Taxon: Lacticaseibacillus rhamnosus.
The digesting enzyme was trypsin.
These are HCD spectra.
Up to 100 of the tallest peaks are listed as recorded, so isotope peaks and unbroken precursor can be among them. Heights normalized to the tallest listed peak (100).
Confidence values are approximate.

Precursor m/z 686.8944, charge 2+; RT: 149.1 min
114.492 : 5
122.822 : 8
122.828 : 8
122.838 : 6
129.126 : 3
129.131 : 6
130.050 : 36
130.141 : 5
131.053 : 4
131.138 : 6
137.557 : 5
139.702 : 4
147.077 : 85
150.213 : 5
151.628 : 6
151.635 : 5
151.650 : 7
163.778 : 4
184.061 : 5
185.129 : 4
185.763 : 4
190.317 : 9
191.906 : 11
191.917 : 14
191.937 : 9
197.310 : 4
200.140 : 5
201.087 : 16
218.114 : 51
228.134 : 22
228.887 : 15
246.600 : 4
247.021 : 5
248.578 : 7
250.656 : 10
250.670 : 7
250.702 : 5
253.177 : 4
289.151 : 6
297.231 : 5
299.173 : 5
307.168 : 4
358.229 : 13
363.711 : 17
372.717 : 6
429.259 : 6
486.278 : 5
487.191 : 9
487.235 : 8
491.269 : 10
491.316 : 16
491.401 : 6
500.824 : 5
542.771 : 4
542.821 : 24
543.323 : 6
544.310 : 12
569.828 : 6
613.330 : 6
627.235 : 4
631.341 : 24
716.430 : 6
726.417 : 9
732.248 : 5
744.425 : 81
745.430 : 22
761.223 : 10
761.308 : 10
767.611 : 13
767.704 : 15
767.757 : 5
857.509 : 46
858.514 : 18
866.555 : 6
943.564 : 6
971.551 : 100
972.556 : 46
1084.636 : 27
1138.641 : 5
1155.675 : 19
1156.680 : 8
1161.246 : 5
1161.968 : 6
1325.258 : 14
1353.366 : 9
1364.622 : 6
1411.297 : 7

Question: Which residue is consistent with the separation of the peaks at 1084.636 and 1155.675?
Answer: Observed 71.039, residue mass 71.037, matched to alanine (A).

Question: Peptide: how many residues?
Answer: Length: 10 residues.

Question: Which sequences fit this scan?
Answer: [+229.1629]-QWSLLNLAAQ
Confidence: 99%

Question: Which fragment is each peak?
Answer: y1 at 147.08, y2 at 218.11, y3 at 289.15, b1 at 358.23, b2 at 544.31, b3 at 631.34, b4 at 744.43, b5 at 857.51, b6 at 971.55, b7 at 1084.64, b8 at 1155.68, y2-NH3 at 201.09, b3-H2O at 613.33, b4-H2O at 726.42, b8-NH3 at 1138.64, a4 at 716.43, a6 at 943.56, internal LA at 185.13, internal LN-CO at 200.14, internal LN at 228.13, internal NLA at 299.17, tag reporter at 129.13, tag reporter at 129.13, tag reporter at 130.14, tag reporter at 131.14, b4 M+1 at 745.43, b5 M+1 at 858.51, b6 M+1 at 972.56, b8 M+1 at 1156.68

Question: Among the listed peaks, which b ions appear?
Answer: b1, b2, b3, b4, b5, b6, b7 and b8.

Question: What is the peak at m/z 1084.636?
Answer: m/z 1084.636, ion b7, the first 7 residues (QWSLLNL), charge 1+.

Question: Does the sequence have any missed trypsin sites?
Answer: No.

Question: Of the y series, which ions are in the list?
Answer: y1, y2 and y3.